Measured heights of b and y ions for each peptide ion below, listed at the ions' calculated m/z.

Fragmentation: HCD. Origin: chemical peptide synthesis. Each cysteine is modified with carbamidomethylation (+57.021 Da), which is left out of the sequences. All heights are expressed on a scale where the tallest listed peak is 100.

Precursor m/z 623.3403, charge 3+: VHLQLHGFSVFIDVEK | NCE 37
• 1493.790 — 1 <b13+>,
• 1390.737 — 1 <y12+>,
• 1277.652 — 4 <y11+>,
• 1265.679 — 2 <b11+>,
• 1140.594 — 15 <y10+>,
• 1118.611 — 3 <b10+>,
• 1083.572 — 4 <y9+>,
• 1019.542 — 4 <b9+>,
• 936.504 — 13 <y8+>,
• 932.510 — 2 <b8+>,
• 884.973 — 1 <y15++>,
• 849.472 — 6 <y7+>,
• 816.443 — 3 <y14++>,
• 785.442 — 3 <b7+>,
• 759.901 — 1 <y13++>,
• 750.403 — 24 <y6+>,
• 747.399 — 4 <b13++>,
• 728.420 — 3 <b6+>,
• 695.872 — 2 <y12++>,
• 689.885 — 1 <b12++>,
• 639.330 — 11 <y11++>,
• 633.343 — 7 <b11++>,
• 603.335 — 16 <y5+>,
• 591.361 — 16 <b5+>,
• 559.809 — 7 <b10++>,
• 542.290 — 1 <y9++>,
• 510.275 — 28 <b9++>,
• 490.251 — 29 <y4+>,
• 478.277 — 16 <b4+>,
• 466.759 — 7 <b8++>,
• 393.224 — 22 <b7++>,
• 375.705 — 1 <y6++>,
• 375.224 — 28 <y3+>,
• 364.714 — 16 <b6++>,
• 350.219 — 21 <b3+>,
• 276.155 — 27 <y2+>,
• 237.135 — 100 <b2+>,
• 147.113 — 39 <y1+>

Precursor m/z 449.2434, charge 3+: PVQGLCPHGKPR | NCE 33
• 1021.536 — 18 <y9+>,
• 964.515 — 5 <y8+>,
• 851.430 — 25 <y7+>,
• 691.400 — 100 <y6+>,
• 655.323 — 1 <b6+>,
• 624.835 — 25 <y11++>,
• 594.347 — 23 <y5+>,
• 575.301 — 30 <y10++>,
• 511.272 — 44 <y9++>,
• 495.293 — 2 <b5+>,
• 482.761 — 7 <y8++>,
• 457.288 — 55 <y4+>,
• 426.219 — 21 <y7++>,
• 400.267 — 7 <y3+>,
• 382.208 — 7 <b4+>,
• 346.204 — 34 <y6++>,
• 325.187 — 8 <b3+>,
• 297.677 — 28 <y5++>,
• 272.172 — 27 <y2+>,
• 197.128 — 33 <b2+>,
• 175.119 — 9 <y1+>

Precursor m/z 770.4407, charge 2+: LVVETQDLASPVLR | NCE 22
• 1327.722 — 24 <y12+>,
• 1228.653 — 38 <y11+>,
• 1099.611 — 46 <y10+>,
• 1056.557 — 21 <b10+>,
• 998.563 — 38 <y9+>,
• 969.525 — 31 <b9+>,
• 898.488 — 21 <b8+>,
• 870.504 — 60 <y8+>,
• 785.404 — 18 <b7+>,
• 755.477 — 27 <y7+>,
• 713.899 — 9 <y13++>,
• 670.377 — 18 <b6+>,
• 664.364 — 76 <y12++>,
• 642.393 — 76 <y6+>,
• 614.830 — 7 <y11++>,
• 571.356 — 100 <y5+>,
• 550.309 — 10 <y10++>,
• 542.318 — 21 <b5+>,
• 484.324 — 84 <y4+>,
• 441.271 — 27 <b4+>,
• 312.228 — 34 <b3+>,
• 288.203 — 17 <y2+>,
• 213.160 — 77 <b2+>,
• 175.119 — 31 <y1+>

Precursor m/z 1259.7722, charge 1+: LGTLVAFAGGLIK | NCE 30
• 1000.583 — 34 <b11+>,
• 887.499 — 43 <b10+>,
• 776.466 — 100 <y8+>,
• 773.456 — 26 <b8+>,
• 705.429 — 91 <y7+>,
• 702.419 — 28 <b7+>,
• 558.361 — 85 <y6+>,
• 555.350 — 27 <b6+>,
• 487.324 — 83 <y5+>,
• 484.313 — 22 <b5+>,
• 430.302 — 33 <y4+>,
• 272.160 — 20 <b3+>,
• 260.197 — 20 <y2+>

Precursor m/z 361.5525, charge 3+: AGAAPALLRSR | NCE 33
• 883.547 — 1 <y8+>,
• 812.510 — 5 <y7+>,
• 715.457 — 4 <y6+>,
• 644.420 — 3 <y5+>,
• 531.336 — 3 <y4+>,
• 506.307 — 38 <y10++>,
• 477.796 — 17 <y9++>,
• 442.277 — 31 <y8++>,
• 418.252 — 1 <y3+>,
• 406.759 — 100 <y7++>,
• 368.193 — 1 <b5+>,
• 358.232 — 11 <y6++>,
• 322.714 — 4 <y5++>,
• 271.140 — 1 <b4+>,
• 266.172 — 1 <y4++>,
• 262.151 — 4 <y2+>,
• 209.630 — 1 <y3++>,
• 200.103 — 15 <b3+>,
• 175.119 — 7 <y1+>,
• 129.066 — 25 <b2+>

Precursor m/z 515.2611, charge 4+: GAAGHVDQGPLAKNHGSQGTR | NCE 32
• 856.402 — 18 <y8+>,
• 832.927 — 26 <y16++>,
• 793.359 — 57 <b9+>,
• 783.393 — 36 <y15++>,
• 661.850 — 46 <y13++>,
• 643.993 — 97 <y19+++>,
• 633.339 — 95 <y12++>,
• 620.314 — 45 <y18+++>,
• 608.279 — 45 <b7+>,
• 605.300 — 60 <y6+>,
• 601.307 — 48 <y17+++>,
• 584.813 — 69 <y11++>,
• 548.279 — 28 <y5+>,
• 528.271 — 100 <y10++>,
• 522.597 — 14 <y15+++>,
• 493.252 — 22 <b6+>,
• 492.752 — 41 <y9++>,
• 484.255 — 29 <y14+++>,
• 461.247 — 21 <y4+>,
• 445.709 — 13 <b10++>,
• 441.569 — 18 <y13+++>,
• 428.705 — 13 <y8++>,
• 422.562 — 83 <y12+++>,
• 394.183 — 13 <b5+>,
• 333.188 — 22 <y3+>,
• 200.103 — 23 <b3+>,
• 175.119 — 19 <y1+>,
• 129.066 — 54 <b2+>

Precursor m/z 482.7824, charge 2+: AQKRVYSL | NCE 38
• 893.520 — 10 <y7+>,
• 833.463 — 6 <b7+>,
• 765.462 — 100 <y6+>,
• 746.431 — 18 <b6+>,
• 637.367 — 31 <y5+>,
• 583.367 — 17 <b5+>,
• 484.299 — 38 <b4+>,
• 481.266 — 1 <y4+>,
• 447.264 — 5 <y7++>,
• 417.235 — 5 <b7++>,
• 383.235 — 6 <y6++>,
• 373.719 — 7 <b6++>,
• 328.198 — 1 <b3+>,
• 292.187 — 2 <b5++>,
• 242.653 — 5 <b4++>,
• 219.134 — 69 <y2+>,
• 200.103 — 33 <b2+>,
• 132.102 — 62 <y1+>

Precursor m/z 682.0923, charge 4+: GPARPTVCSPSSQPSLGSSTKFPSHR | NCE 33
• 1400.728 — 23 <y13+>,
• 1303.675 — 4 <y12+>,
• 1216.643 — 5 <y11+>,
• 1197.568 — 3 <b12+>,
• 1110.536 — 4 <b11+>,
• 1103.559 — 24 <y10+>,
• 1046.538 — 11 <y9+>,
• 959.506 — 7 <y8+>,
• 943.971 — 5 <y18++>,
• 927.444 — 22 <b19++>,
• 926.451 — 33 <b9+>,
• 900.455 — 35 <y17++>,
• 872.474 — 7 <y7+>,
• 851.929 — 16 <y16++>,
• 840.412 — 10 <b17++>,
• 839.419 — 17 <b8+>,
• 808.413 — 16 <y15++>,
• 771.426 — 7 <y6+>,
• 764.897 — 4 <y14++>,
• 700.868 — 100 <y13++>,
• 679.389 — 25 <b7+>,
• 652.341 — 15 <y12++>,
• 643.331 — 34 <y5+>,
• 608.825 — 11 <y11++>,
• 600.639 — 12 <y17+++>,
• 580.320 — 9 <b6+>,
• 555.772 — 4 <b11++>,
• 552.283 — 4 <y10++>,
• 512.256 — 4 <b10++>,
• 496.263 — 46 <y4+>,
• 480.257 — 6 <y8++>,
• 467.581 — 5 <y13+++>,
• 463.729 — 16 <b9++>,
• 420.213 — 9 <b8++>,
• 406.219 — 5 <y11+++>,
• 382.220 — 13 <b4+>,
• 340.198 — 11 <b7++>,
• 240.140 — 4 <b5++>,
• 226.119 — 9 <b3+>,
• 175.119 — 20 <y1+>,
• 155.081 — 7 <b2+>

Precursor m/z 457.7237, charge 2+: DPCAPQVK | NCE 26
• 799.413 — 2 <y7+>,
• 768.334 — 4 <b7+>,
• 702.360 — 67 <y6+>,
• 669.266 — 4 <b6+>,
• 542.330 — 55 <y5+>,
• 541.208 — 1 <b5+>,
• 471.293 — 77 <y4+>,
• 444.155 — 14 <b4+>,
• 400.210 — 100 <y7++>,
• 374.240 — 4 <y3+>,
• 373.118 — 27 <b3+>,
• 351.684 — 17 <y6++>,
• 246.181 — 9 <y2+>,
• 236.150 — 2 <y4++>,
• 213.087 — 16 <b2+>,
• 147.113 — 14 <y1+>

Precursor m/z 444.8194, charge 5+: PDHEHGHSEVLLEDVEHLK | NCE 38
• 869.436 — 19 <y7+>,
• 810.328 — 10 <b7+>,
• 740.394 — 30 <y6+>,
• 673.269 — 12 <b6+>,
• 625.367 — 18 <y5+>,
• 563.239 — 42 <b10++>,
• 526.298 — 25 <y4+>,
• 513.705 — 100 <b9++>,
• 479.188 — 13 <b4+>,
• 449.184 — 29 <b8++>,
• 405.668 — 39 <b7++>,
• 397.256 — 33 <y3+>,
• 350.146 — 12 <b3+>,
• 313.187 — 33 <y5++>,
• 260.197 — 18 <y2+>,
• 225.094 — 11 <b6+++>,
• 213.087 — 10 <b2+>,
• 147.113 — 41 <y1+>

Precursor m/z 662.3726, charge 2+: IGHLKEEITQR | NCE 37
• 1210.654 — 3 <y10+>,
• 1153.632 — 2 <y9+>,
• 1016.573 — 56 <y8+>,
• 920.520 — 1 <b8+>,
• 903.489 — 92 <y7+>,
• 807.436 — 3 <b7+>,
• 775.394 — 48 <y6+>,
• 678.393 — 2 <b6+>,
• 646.352 — 23 <y5+>,
• 605.831 — 16 <y10++>,
• 577.320 — 19 <y9++>,
• 575.317 — 1 <b10++>,
• 549.351 — 1 <b5+>,
• 517.309 — 16 <y4+>,
• 508.790 — 2 <y8++>,
• 452.248 — 2 <y7++>,
• 421.256 — 12 <b4+>,
• 404.225 — 8 <y3+>,
• 404.222 — 8 <b7++>,
• 308.172 — 100 <b3+>,
• 303.178 — 4 <y2+>,
• 175.119 — 16 <y1+>,
• 171.113 — 1 <b2+>

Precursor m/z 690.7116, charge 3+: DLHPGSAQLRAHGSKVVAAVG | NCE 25
• 877.476 — 13 <b17++>,
• 852.979 — 100 <y18++>,
• 827.942 — 9 <b16++>,
• 804.452 — 9 <y17++>,
• 778.408 — 5 <b15++>,
• 642.334 — 8 <b12++>,
• 366.177 — 68 <b3+>,
• 229.118 — 5 <b2+>,
• 175.108 — 5 <y2+>

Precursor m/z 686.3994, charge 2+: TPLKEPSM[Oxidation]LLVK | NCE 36
• 1126.618 — 9 <b10+>,
• 1060.607 — 16 <y9+>,
• 1013.534 — 12 <b9+>,
• 932.512 — 34 <y8+>,
• 900.450 — 15 <b8+>,
• 803.470 — 95 <y7+>,
• 569.329 — 16 <b5+>,
• 507.270 — 16 <b9++>,
• 472.349 — 11 <y4+>,
• 450.728 — 14 <b8++>,
• 440.287 — 14 <b4+>,
• 359.265 — 16 <y3+>,
• 312.192 — 40 <b3+>,
• 246.181 — 57 <y2+>,
• 199.108 — 80 <b2+>,
• 147.113 — 100 <y1+>